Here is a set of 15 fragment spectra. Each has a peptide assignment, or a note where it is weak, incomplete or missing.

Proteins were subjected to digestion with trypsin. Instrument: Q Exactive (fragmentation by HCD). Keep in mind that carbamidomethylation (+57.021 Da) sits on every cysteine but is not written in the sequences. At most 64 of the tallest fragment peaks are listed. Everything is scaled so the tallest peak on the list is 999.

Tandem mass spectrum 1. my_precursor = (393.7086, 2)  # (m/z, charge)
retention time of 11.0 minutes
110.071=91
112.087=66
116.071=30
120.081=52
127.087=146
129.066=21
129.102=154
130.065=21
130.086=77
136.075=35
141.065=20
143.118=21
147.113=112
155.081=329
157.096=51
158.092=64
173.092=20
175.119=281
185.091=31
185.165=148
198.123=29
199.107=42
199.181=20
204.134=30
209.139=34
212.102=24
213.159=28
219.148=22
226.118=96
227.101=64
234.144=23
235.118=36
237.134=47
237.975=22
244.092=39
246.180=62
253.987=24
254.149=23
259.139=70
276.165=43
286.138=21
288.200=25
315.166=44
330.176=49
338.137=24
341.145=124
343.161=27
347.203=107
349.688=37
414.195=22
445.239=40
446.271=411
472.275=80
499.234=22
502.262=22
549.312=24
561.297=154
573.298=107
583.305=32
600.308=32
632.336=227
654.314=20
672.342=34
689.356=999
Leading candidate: PGADVATR [secure, 99%]
Explained intensity: 64%
Termini: one end was not made by the enzyme
Identified fragments: 175.119 = y1 +R; 276.165 = y2 +T; 347.203 = y3 +A; 446.271 = y4 +V; 561.297 = y5 +D; 632.336 = y6 +A; 689.356 = y7 +G; 155.081 = b2 +PG; 226.118 = b3 +A; 341.145 = b4 +D; 158.092 = y1-NH3; 259.139 = y2-NH3; 330.176 = y3-NH3; 127.087 = a2; 198.123 = a3; 129.066 = internal GA; 173.092 = internal AT; 244.092 = internal GAD; 286.138 = internal ADV; 343.161 = internal GADV; 112.087 = R-NH3 immonium

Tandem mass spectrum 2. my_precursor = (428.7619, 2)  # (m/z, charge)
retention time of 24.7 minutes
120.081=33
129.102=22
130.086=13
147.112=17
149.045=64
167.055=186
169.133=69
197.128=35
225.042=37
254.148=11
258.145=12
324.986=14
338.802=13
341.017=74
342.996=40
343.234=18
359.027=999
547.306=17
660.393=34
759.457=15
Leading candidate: PVIASLEK [probable, 90%]
Explained intensity: 14%
Termini: one end was not made by the enzyme
Identified fragments: 147.112 = y1 +K; 547.306 = y5; 660.393 = y6 +I; 759.457 = y7 +V; 197.128 = b2 +PV; 129.102 = y1-H2O; 130.086 = y1-NH3; 258.145 = y2-H2O; 169.133 = a2

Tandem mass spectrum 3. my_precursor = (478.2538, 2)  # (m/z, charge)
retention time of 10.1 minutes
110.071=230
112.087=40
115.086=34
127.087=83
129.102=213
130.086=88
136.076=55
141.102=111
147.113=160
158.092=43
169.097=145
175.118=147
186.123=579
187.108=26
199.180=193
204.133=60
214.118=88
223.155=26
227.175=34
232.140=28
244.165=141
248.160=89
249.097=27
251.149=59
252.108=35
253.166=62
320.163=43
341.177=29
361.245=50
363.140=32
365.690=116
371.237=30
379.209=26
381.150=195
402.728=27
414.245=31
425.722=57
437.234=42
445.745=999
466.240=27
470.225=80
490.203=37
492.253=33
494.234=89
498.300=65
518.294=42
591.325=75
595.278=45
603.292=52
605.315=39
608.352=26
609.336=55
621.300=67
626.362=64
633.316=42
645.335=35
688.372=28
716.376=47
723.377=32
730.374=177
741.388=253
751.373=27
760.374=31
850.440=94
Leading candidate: NVDQHLTK with an M+1 precursor [secure, 99%]
Explained intensity: 38%
Identified fragments: 147.113 = y1 +K; 248.160 = y2 +T; 361.245 = y3 +L; 498.300 = y4 +H; 626.362 = y5 +Q; 741.388 = y6 +D; 214.118 = b2 +NV; 129.102 = y1-H2O; 130.086 = y1-NH3; 608.352 = y5-H2O; 609.336 = y5-NH3; 723.377 = y6-H2O; 186.123 = a2; 379.209 = internal QHL; 381.150 = internal DQH; 494.234 = internal DQHL; 110.071 = H immonium

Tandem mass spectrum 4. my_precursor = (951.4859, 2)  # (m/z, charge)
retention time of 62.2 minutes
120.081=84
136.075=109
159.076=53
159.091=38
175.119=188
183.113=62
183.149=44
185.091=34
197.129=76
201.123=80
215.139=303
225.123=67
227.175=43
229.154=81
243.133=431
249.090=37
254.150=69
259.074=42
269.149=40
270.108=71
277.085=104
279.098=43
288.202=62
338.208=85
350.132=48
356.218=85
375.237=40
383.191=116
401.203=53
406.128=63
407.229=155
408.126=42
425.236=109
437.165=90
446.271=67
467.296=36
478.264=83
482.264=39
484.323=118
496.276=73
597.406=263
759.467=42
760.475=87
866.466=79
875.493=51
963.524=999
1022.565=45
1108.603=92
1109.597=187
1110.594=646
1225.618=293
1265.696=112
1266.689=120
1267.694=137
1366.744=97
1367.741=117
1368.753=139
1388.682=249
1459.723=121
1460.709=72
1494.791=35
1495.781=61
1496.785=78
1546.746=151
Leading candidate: ELLSAYDFPGD[Dehydrated]DLPVIR [uncertain, 45%]; alternatively ELLSAYDFPGDD[Dehydrated]LPVIR [uncertain, 45%]
Identified fragments (first sequence): 175.119 = y1 +R; 288.202 = y2 +I; 484.323 = y4 +PV; 597.406 = y5 +L; 866.466 = y8 +GD[Dehydrated]D; 963.524 = y9 +P; 482.264 = y9 2+; 1110.594 = y10 +F; 1225.618 = y11 +D; 1388.682 = y12 +Y; 1459.723 = y13 +A; 1546.746 = y14 +S; 243.133 = b2 +EL; 356.218 = b3 +L; 467.296 = y4-NH3; 225.123 = b2-H2O; 338.208 = b3-H2O; 425.236 = b4-H2O; 496.276 = b5-H2O; 215.139 = a2; 159.076 = internal SA; 183.113 = internal LS-H2O; 197.129 = internal PV; 201.123 = internal LS; 227.175 = internal LL; 279.098 = internal YD; 350.132 = internal AYD; 437.165 = internal SAYD; 120.081 = F immonium; 136.075 = Y immonium

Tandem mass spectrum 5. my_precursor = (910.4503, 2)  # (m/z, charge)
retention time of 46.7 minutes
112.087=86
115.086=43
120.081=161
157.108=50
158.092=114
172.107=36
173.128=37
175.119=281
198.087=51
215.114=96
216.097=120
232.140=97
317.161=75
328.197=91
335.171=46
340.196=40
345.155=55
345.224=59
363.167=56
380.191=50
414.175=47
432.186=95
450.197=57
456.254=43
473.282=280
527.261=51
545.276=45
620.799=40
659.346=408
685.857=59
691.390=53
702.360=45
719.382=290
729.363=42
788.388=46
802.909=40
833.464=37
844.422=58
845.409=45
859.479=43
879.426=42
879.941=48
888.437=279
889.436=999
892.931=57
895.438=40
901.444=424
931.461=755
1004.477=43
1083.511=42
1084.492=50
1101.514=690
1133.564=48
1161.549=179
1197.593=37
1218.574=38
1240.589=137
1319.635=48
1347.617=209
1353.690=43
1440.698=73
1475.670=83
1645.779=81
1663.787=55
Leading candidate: GGTFSIRPDTEGEQLGR [secure, 99%]
Explained intensity: 85%
Termini: one end was not made by the enzyme
Identified fragments: 175.119 = y1 +R; 232.140 = y2 +G; 345.224 = y3 +L; 473.282 = y4 +Q; 659.346 = y6 +GE; 788.388 = y7 +E; 889.436 = y8 +T; 1101.514 = y10 +PD; 685.857 = y12 2+ +IR; 729.363 = y13 2+ +S; 802.909 = y14 2+ +F; 216.097 = b3 +GGT; 363.167 = b4 +F; 450.197 = b5 +S; 719.382 = b7 +IR; 931.461 = b9 +PD; 1161.549 = b11 +TE; 1218.574 = b12 +G; 1347.617 = b13 +E; 1475.670 = b14 +Q; 1645.779 = b16 +LG; 157.108 = y1-H2O; 158.092 = y1-NH3; 215.114 = y2-NH3; 328.197 = y3-NH3; 456.254 = y4-NH3; 1083.511 = y10-H2O; 1084.492 = y10-NH3; 1240.589 = y11-NH3; 620.799 = y11-NH3 2+; 1440.698 = y13-NH3; 844.422 = y15-H2O 2+; 198.087 = b3-H2O; 345.155 = b4-H2O; 432.186 = b5-H2O; 545.276 = b6-H2O; 702.360 = b7-NH3; 335.171 = a4; 691.390 = a7; 1133.564 = a11; 901.444 = precursor-H2O 2+; 112.087 = R-NH3 immonium; 120.081 = F immonium

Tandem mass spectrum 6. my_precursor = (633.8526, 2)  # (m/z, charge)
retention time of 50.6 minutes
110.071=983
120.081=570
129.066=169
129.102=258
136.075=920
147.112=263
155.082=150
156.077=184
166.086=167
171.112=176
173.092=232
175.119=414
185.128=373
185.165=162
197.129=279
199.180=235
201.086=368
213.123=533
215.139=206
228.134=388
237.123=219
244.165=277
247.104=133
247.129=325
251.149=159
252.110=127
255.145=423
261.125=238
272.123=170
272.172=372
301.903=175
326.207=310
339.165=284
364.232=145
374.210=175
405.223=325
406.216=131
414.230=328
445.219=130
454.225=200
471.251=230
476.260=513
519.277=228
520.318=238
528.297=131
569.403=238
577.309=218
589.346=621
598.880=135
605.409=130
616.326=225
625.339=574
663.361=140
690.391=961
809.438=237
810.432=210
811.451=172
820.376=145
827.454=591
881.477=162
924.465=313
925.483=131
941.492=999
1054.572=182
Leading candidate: [Formyl]-AILNHTLGFPR [probable, 90%]
Explained intensity: 60%
Identified fragments: 175.119 = y1 +R; 272.172 = y2 +P; 476.260 = y4 +GF; 589.346 = y5 +L; 690.391 = y6 +T; 827.454 = y7 +H; 414.230 = y7 2+; 941.492 = y8 +N; 471.251 = y8 2+; 1054.572 = y9 +L; 213.123 = b2 +[Formyl]-AI; 326.207 = b3 +L; 577.309 = b5 +NH; 255.145 = y2-NH3; 809.438 = y7-H2O; 810.432 = y7-NH3; 405.223 = y7-H2O 2+; 924.465 = y8-NH3; 519.277 = y9-NH3 2+; 185.128 = a2; 625.339 = precursor-NH3 2+; 171.112 = internal LG; 197.129 = internal TL-H2O; 215.139 = internal TL; 228.134 = internal LN; 252.110 = internal NH; 110.071 = H immonium; 120.081 = F immonium

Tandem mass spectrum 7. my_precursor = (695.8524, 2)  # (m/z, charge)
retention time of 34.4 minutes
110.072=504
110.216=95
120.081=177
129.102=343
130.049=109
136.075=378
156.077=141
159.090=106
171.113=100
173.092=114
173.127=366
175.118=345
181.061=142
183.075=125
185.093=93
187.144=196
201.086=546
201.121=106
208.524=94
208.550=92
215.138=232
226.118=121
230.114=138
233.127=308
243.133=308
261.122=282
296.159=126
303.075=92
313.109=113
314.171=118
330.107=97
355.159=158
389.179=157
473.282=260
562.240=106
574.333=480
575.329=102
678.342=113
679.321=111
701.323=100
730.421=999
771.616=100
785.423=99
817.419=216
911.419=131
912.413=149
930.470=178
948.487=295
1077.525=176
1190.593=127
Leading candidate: EALEW[Dioxidation]GVTGAGLR [probable, 90%]
Explained intensity: 39%
Identified fragments: 175.118 = y1 +R; 473.282 = y5; 574.333 = y6 +T; 730.421 = y8 +GV; 948.487 = y9 +W[Dioxidation]; 1077.525 = y10 +E; 201.086 = b2 +EA; 314.171 = b3 +L; 930.470 = y9-H2O; 183.075 = b2-H2O; 296.159 = b3-H2O; 173.092 = a2; 230.114 = internal TGA; 159.090 = W immonium

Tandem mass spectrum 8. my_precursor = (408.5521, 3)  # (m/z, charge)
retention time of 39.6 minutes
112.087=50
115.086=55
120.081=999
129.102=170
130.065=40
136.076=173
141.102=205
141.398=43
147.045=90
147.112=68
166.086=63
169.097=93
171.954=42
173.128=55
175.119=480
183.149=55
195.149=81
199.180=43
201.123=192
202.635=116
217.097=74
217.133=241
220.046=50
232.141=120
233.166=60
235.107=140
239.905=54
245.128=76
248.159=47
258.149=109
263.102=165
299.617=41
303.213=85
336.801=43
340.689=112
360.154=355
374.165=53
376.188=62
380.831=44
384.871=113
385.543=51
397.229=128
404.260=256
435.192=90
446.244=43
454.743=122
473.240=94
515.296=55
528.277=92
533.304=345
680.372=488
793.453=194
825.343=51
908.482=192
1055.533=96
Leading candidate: APFDLFET[Formyl]KK [probable, 90%]
Explained intensity: 54%
Identified fragments: 147.112 = y1 +K; 404.260 = y3 +T[Formyl]K; 533.304 = y4 +E; 680.372 = y5 +F; 340.689 = y5 2+; 793.453 = y6 +L; 397.229 = y6 2+; 908.482 = y7 +D; 454.743 = y7 2+; 1055.533 = y8 +F; 528.277 = y8 2+; 384.871 = y9 3+ +P; 169.097 = b2 +AP; 129.102 = y1-H2O; 515.296 = y4-H2O; 258.149 = y4-H2O 2+; 141.102 = a2; 376.188 = internal FDL; 473.240 = internal PFDL; 120.081 = F immonium

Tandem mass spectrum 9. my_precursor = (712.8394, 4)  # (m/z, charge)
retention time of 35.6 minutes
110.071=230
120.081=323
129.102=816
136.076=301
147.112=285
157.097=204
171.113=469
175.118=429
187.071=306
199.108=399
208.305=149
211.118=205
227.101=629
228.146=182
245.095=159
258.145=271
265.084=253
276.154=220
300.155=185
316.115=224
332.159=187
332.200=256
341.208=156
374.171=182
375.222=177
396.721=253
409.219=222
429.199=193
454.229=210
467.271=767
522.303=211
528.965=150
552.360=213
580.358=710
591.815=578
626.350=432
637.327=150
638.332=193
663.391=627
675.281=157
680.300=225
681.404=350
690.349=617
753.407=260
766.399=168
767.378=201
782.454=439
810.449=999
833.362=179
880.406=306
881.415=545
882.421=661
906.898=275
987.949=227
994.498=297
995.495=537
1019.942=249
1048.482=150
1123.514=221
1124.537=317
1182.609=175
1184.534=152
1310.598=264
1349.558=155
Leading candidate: ARPAALTEPEFYW[Trp->Kynurenin]QHNQDPM[Oxidation]AVEK [favoured, 80%]
Identified fragments: 147.112 = y1 +K; 276.154 = y2 +E; 375.222 = y3 +V; 690.349 = y6 +PM[Oxidation]A; 1184.534 = y10; 833.362 = y13 2+ +YW[Trp->Kynurenin]Q; 906.898 = y14 2+ +F; 1019.942 = y16 2+ +PE; 680.300 = y16 3+; 228.146 = b2 +AR; 467.271 = b5 +PAA; 580.358 = b6 +L; 681.404 = b7 +T; 341.208 = b7 2+; 810.449 = b8 +E; 129.102 = y1-H2O; 258.145 = y2-H2O; 626.350 = y6-CH4SO; 987.949 = y16-CH4SO 2+; 211.118 = b2-NH3; 663.391 = b7-H2O; 332.200 = b7-H2O 2+; 396.721 = b8-H2O 2+; 552.360 = a6; 782.454 = a8; 300.155 = internal AVE; 374.171 = internal PEF; 110.071 = H immonium; 120.081 = F immonium; 136.076 = Y immonium

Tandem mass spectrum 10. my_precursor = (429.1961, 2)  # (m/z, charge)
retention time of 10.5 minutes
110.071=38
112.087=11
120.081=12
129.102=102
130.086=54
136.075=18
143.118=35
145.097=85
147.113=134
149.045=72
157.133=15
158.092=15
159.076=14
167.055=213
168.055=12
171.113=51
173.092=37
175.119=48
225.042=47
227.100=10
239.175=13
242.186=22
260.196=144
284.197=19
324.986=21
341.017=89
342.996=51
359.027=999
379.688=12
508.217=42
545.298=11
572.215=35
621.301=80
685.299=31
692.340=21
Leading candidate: TALM[Dioxidation]M[Oxidation]SR [uncertain, 40%]
Identified fragments: 175.119 = y1 +R; 572.215 = y4 +M[Dioxidation]M[Oxidation]S; 685.299 = y5 +L; 173.092 = b2 +TA; 158.092 = y1-NH3; 508.217 = y4-CH4SO; 621.301 = y5-CH4SO; 692.340 = y6-CH4SO; 145.097 = a2; 112.087 = R-NH3 immonium

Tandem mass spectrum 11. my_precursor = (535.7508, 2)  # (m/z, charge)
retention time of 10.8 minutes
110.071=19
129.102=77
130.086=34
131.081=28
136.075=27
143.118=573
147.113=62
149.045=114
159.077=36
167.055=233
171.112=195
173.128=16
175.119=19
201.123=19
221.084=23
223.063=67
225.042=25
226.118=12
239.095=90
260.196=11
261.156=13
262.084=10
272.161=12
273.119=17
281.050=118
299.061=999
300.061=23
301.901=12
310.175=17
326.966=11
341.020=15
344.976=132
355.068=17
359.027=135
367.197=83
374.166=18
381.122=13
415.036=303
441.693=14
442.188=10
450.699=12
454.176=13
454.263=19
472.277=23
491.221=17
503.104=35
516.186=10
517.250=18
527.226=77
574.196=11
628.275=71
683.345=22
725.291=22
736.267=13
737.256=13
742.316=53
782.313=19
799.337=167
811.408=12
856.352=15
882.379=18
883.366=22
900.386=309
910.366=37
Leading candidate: AVTGNTCGYK [secure, 99%]
Explained intensity: 41%
Termini: one end was not made by the enzyme
Identified fragments: 147.113 = y1 +K; 310.175 = y2 +Y; 367.197 = y3 +G; 527.226 = y4 +C; 628.275 = y5 +T; 742.316 = y6 +N; 799.337 = y7 +G; 900.386 = y8 +T; 450.699 = y8 2+; 171.112 = b2 +AV; 272.161 = b3 +T; 129.102 = y1-H2O; 130.086 = y1-NH3; 725.291 = y6-NH3; 782.313 = y7-NH3; 882.379 = y8-H2O; 883.366 = y8-NH3; 441.693 = y8-H2O 2+; 442.188 = y8-NH3 2+; 491.221 = y9-H2O 2+; 143.118 = a2; 273.119 = internal TGN; 374.166 = internal TGNT; 381.122 = internal CGY; 136.075 = Y immonium

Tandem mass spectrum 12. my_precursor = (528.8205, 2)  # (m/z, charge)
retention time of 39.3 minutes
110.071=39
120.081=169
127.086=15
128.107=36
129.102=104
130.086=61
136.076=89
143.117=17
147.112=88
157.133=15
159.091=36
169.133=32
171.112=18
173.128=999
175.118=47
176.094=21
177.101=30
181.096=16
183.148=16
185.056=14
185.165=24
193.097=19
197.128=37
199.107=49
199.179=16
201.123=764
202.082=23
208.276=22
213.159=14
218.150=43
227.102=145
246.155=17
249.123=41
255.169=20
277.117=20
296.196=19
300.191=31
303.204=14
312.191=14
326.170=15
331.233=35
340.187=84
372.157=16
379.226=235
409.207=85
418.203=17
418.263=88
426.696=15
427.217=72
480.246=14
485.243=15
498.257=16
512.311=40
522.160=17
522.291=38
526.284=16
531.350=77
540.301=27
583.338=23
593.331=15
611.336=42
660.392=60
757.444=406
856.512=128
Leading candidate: TVVPEISLAK [secure, 99%]
Explained intensity: 76%
Termini: one end was not made by the enzyme
Identified fragments: 147.112 = y1 +K; 218.150 = y2 +A; 331.233 = y3 +L; 418.263 = y4 +S; 531.350 = y5 +I; 660.392 = y6 +E; 757.444 = y7 +P; 379.226 = y7 2+; 856.512 = y8 +V; 201.123 = b2 +TV; 300.191 = b3 +V; 526.284 = b5 +PE; 129.102 = y1-H2O; 130.086 = y1-NH3; 173.128 = a2; 169.133 = internal VP-CO; 197.128 = internal VP; 199.107 = internal PE-CO; 227.102 = internal PE; 296.196 = internal VVP; 326.170 = internal VPE; 340.187 = internal PEI; 427.217 = internal PEIS; 540.301 = internal PEISL; 611.336 = internal PEISLA

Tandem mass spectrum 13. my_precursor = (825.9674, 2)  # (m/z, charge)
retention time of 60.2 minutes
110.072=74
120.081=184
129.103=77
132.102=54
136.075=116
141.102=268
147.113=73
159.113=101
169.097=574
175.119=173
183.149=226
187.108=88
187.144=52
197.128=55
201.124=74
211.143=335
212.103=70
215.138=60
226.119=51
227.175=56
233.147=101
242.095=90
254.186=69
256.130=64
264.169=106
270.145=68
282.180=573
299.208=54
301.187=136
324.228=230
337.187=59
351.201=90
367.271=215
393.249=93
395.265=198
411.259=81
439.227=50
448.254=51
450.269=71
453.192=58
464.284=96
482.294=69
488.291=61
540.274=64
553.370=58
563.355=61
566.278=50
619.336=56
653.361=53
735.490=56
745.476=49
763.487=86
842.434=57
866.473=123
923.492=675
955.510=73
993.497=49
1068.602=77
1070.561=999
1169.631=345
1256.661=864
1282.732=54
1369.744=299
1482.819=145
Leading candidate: APLLSVFGGK[Formyl]LTTYR [probable, 90%]
Explained intensity: 79%
Identified fragments: 175.119 = y1 +R; 439.227 = y3 +TY; 540.274 = y4 +T; 653.361 = y5 +L; 866.473 = y7 +GK[Formyl]; 923.492 = y8 +G; 1070.561 = y9 +F; 1169.631 = y10 +V; 1256.661 = y11 +S; 1369.744 = y12 +L; 1482.819 = y13 +L; 169.097 = b2 +AP; 282.180 = b3 +L; 395.265 = b4 +L; 482.294 = b5 +S; 264.169 = b3-H2O; 464.284 = b5-H2O; 563.355 = b6-H2O; 141.102 = a2; 254.186 = a3; 367.271 = a4; 159.113 = internal SV-CO; 183.149 = internal PL-CO; 187.108 = internal SV; 187.144 = internal LT-CO; 197.128 = internal LT-H2O; 201.124 = internal LS; 211.143 = internal PL; 215.138 = internal LT; 227.175 = internal LL; 324.228 = internal PLL; 411.259 = internal PLLS; 120.081 = F immonium; 136.075 = Y immonium

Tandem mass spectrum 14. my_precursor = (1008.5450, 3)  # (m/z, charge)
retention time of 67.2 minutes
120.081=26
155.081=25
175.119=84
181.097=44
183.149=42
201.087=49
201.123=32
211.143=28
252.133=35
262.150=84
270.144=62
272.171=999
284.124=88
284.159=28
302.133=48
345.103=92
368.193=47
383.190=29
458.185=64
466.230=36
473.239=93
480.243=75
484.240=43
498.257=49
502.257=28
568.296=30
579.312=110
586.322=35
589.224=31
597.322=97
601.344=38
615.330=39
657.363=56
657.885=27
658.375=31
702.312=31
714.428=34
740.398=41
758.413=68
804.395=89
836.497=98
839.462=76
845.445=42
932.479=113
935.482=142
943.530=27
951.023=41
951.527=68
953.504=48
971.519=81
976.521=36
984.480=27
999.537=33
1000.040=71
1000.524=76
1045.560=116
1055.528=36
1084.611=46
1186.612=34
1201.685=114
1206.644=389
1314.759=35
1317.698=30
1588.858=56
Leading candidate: AETITLPIFDLAM[Oxidation]PTALPGVNPEILDPR with an M+3 precursor [probable, 90%]
Explained intensity: 52%
Identified fragments: 175.119 = y1 +R; 272.171 = y2 +P; 839.462 = y7; 953.504 = y8 +N; 1206.644 = y11 +PGV; 1588.858 = y15; 201.087 = b2 +AE; 302.133 = b3 +T; 935.482 = y8-H2O; 284.124 = b3-H2O; 498.257 = b5-H2O; 155.081 = internal PG; 183.149 = internal LP-CO; 211.143 = internal LP; 252.133 = internal PTA-H2O; 270.144 = internal PTA; 368.193 = internal PGVN; 473.239 = internal PIFD; 568.296 = internal PEILD; 586.322 = internal PIFDL; 657.363 = internal PIFDLA; 120.081 = F immonium

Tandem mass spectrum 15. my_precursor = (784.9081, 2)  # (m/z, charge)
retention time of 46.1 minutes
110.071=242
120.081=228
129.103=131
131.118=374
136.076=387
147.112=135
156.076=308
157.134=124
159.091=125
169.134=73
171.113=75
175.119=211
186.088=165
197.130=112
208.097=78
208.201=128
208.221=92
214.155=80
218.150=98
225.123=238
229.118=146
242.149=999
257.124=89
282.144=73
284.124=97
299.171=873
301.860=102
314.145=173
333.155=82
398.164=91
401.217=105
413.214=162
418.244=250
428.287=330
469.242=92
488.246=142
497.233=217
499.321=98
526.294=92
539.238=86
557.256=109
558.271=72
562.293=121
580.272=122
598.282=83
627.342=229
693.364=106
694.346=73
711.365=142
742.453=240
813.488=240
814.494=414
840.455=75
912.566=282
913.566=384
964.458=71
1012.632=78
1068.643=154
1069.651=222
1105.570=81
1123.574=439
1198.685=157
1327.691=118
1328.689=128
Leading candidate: LQGFPADNVTIVGTH [secure, 99%]
Explained intensity: 44%
Termini: one end was not made by the enzyme
Identified fragments: 156.076 = y1 +H; 257.124 = y2 +T; 314.145 = y3 +G; 413.214 = y4 +V; 526.294 = y5 +I; 627.342 = y6 +T; 840.455 = y8 +NV; 1123.574 = y11 +PAD; 562.293 = y11 2+; 242.149 = b2 +LQ; 299.171 = b3 +G; 469.242 = y9-H2O 2+; 1105.570 = y11-H2O; 225.123 = b2-NH3; 282.144 = b3-NH3; 214.155 = a2; 284.124 = internal PAD; 333.155 = internal QGF; 398.164 = internal PADN; 497.233 = internal PADNV; 598.282 = internal PADNVT; 110.071 = H immonium; 120.081 = F immonium